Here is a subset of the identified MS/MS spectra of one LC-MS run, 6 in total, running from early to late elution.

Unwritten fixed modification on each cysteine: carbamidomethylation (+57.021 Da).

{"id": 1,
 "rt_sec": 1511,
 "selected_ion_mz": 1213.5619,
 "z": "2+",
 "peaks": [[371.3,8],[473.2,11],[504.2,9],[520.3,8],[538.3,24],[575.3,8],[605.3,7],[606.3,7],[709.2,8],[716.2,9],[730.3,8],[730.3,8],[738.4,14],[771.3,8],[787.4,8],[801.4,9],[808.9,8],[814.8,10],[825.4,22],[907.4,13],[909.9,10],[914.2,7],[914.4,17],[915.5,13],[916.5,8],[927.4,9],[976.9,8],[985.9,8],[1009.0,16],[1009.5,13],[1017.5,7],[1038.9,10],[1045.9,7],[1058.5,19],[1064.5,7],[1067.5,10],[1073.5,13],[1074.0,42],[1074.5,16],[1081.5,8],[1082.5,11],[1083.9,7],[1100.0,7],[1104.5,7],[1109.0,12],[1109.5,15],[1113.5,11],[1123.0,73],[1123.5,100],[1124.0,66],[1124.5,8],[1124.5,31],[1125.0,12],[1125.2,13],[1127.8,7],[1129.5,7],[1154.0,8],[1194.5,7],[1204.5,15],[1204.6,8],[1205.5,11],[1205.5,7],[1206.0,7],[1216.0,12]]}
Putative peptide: VQCDARAIGSASEGAQSSLQEVY (confident, 99%)
Labelled peaks: y4-H2O+ 520.3 | y4+ 538.3 | b6+ 730.3 | y6+ 738.4 | b7+ 801.4 | y7+ 825.4 | b8+ 914.4 | b10+ 1058.5 | y10-NH3+ 1064.5 | b21++ 1074.0 | y10+ 1081.5 | y21++ 1100.0 | b22++ 1123.5 | b11+ 1129.5 | parent-H2O++ 1204.5

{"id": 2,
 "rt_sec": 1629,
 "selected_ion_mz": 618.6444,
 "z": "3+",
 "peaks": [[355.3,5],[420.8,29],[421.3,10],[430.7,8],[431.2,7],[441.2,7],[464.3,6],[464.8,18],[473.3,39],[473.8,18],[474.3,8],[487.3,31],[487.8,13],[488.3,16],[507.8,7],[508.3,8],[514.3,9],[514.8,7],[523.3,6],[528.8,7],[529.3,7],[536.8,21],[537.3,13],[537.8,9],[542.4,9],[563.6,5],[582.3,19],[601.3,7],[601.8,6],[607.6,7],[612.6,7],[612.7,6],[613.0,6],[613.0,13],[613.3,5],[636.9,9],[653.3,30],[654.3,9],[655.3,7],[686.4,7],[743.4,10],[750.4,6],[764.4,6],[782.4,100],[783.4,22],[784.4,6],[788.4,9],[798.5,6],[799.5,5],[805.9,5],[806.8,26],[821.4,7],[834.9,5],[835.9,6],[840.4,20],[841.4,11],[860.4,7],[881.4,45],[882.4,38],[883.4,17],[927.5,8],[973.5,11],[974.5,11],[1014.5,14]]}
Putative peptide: GKVKEGM(ox)NIVEAMERF (fairly confident, 90%)
Labelled peaks: b8++ 430.7 | y7++ 441.2 | b9++ 487.3 | a5+ 514.3 | b10++ 536.8 | b5+ 542.4 | y4+ 582.3 | b11++ 601.3 | b12++ 636.9 | y5+ 653.3 | y5+ M+1 654.3 | y6-H2O+ 764.4 | y6+ 782.4 | y6+ M+1 783.4 | y14++ 834.9 | b8+ 860.4 | y7+ 881.4 | b9+ 973.5

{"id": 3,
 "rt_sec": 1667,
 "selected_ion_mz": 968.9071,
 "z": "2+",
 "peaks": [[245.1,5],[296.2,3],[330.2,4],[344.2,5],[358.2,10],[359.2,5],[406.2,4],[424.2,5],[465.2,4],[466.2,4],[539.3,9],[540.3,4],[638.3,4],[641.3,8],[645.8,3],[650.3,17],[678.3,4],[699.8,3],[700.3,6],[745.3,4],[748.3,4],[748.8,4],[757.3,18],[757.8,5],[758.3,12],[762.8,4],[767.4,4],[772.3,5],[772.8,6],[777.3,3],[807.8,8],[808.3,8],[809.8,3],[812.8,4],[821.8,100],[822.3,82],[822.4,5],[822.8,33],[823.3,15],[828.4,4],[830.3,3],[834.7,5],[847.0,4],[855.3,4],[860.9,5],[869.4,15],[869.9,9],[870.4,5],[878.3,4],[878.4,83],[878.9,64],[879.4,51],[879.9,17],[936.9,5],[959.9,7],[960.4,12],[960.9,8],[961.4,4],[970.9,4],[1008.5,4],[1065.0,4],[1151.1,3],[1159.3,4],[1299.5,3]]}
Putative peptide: TTM(ox)GDRFTDEEVDELY (fairly confident, 90%)
Labelled peaks: y3-H2O+ 406.2 | y3+ 424.2 | y4+ 539.3 | y4+ M+1 540.3 | y5+ 638.3 | a6+ or b11++ 650.3 | b6+ 678.3 | y6+ 767.4 | b7-NH3+ 808.3 | b14++ 821.8 | b15-H2O++ 869.4 | b15++ or y7-H2O+ 878.4 | b11+ 1299.5

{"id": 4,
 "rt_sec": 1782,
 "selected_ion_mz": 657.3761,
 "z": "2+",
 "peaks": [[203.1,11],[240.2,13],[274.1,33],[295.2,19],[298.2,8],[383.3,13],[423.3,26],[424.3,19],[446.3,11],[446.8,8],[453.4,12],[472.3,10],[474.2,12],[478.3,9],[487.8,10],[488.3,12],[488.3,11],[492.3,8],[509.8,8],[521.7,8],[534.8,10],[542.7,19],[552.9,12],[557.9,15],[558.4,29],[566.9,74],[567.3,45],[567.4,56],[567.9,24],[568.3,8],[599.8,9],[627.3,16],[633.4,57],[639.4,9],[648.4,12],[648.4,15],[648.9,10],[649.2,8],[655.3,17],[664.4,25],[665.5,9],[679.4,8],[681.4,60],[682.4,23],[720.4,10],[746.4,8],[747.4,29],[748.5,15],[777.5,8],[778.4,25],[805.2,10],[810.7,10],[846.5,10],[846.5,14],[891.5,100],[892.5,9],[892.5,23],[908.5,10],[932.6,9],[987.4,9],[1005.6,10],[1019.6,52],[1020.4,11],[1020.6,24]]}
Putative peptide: (pyro)-QVEKVNPIKLY (confident, 99%)
Labelled peaks: y2+ 295.2 | y3+ 423.3 | y8++ 487.8 | b10++ 566.9 | b5+ 567.4 | y5+ 633.4 | parent-H2O++ 648.4 | b6-NH3+ 664.4 | b6-NH3+ M+1 665.5 | b6+ 681.4 | b6+ M+1 682.4 | y6+ 747.4 | y6+ M+1 748.5 | b7+ 778.4 | y7+ 846.5 | b8+ 891.5 | b8+ M+1 892.5 | b9+ 1019.6 | b9+ M+1 1020.4

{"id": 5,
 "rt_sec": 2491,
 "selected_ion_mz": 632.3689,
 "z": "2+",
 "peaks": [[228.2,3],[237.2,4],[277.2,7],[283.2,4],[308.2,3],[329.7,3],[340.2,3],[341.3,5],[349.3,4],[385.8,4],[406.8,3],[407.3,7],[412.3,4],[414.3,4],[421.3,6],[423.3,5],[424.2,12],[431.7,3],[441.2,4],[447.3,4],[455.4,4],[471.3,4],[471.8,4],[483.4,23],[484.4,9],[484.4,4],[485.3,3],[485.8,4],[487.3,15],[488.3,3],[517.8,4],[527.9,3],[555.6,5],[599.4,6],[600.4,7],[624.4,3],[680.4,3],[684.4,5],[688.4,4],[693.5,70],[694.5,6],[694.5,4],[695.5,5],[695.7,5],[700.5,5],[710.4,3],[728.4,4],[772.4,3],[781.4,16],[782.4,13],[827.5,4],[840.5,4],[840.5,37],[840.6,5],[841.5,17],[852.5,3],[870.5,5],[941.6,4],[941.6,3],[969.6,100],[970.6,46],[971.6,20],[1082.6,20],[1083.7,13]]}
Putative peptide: KLVAAPLFELY (confident, 99%)
Labelled peaks: y2-H2O+ 277.2 | b3+ 341.3 | b4+ 412.3 | y3+ 424.2 | a5+ 455.4 | b5+ 483.4 | b5+ M+1 484.4 | y5+ 684.4 | b7+ 693.5 | b7+ M+1 694.5 | y6+ 781.4 | b8+ 840.5 | y7+ 852.5 | a9+ 941.6 | b9+ 969.6 | b9+ M+1 970.6 | b10+ 1082.6 | b10+ M+1 1083.7

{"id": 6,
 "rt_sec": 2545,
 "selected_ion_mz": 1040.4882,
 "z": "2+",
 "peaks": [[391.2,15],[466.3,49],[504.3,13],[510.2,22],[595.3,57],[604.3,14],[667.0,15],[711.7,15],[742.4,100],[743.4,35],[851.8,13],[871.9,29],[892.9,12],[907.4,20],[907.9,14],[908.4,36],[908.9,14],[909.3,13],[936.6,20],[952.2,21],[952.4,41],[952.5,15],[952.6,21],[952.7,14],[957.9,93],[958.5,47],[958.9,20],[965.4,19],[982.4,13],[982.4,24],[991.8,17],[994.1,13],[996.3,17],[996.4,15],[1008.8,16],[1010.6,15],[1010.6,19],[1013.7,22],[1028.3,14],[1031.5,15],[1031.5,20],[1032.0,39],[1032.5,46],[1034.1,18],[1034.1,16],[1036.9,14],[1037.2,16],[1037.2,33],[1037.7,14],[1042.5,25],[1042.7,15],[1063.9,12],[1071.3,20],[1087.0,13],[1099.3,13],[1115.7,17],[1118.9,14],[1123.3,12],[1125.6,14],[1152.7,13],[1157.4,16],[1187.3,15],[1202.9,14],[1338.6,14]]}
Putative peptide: SYSATEETLQEVFEKATF (fairly confident, 90%)
Labelled peaks: b4-H2O+ 391.2 | y4+ 466.3 | b5+ 510.2 | y5+ 595.3 | y6+ 742.4 | y6+ M+1 743.4 | y15++ or b15++ 871.9 | y8-H2O+ 952.5 | b17++ 957.9 | b9+ 982.4 | parent-H2O++ 1032.0 | b12+ 1338.6

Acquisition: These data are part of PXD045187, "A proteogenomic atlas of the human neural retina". Organism: Homo sapiens. Proteogenomic atlas of the healthy human neural retina, combining long-read RNA sequencing, whole-genome sequencing and shotgun proteomics to find novel transcript and protein isoforms. Neural retina from three donors without visual impairment was digested with several proteases to maximise coverage and searched against a custom database of predicted novel open reading frames. Recorded for this sample: material: neural retina; clinical group: healthy (no visual impairment). The protease here was chymotrypsin. MS/MS acquired on timsTOF Pro 2. Low-resolution MS/MS; allow 0.5 m/z on fragment masses.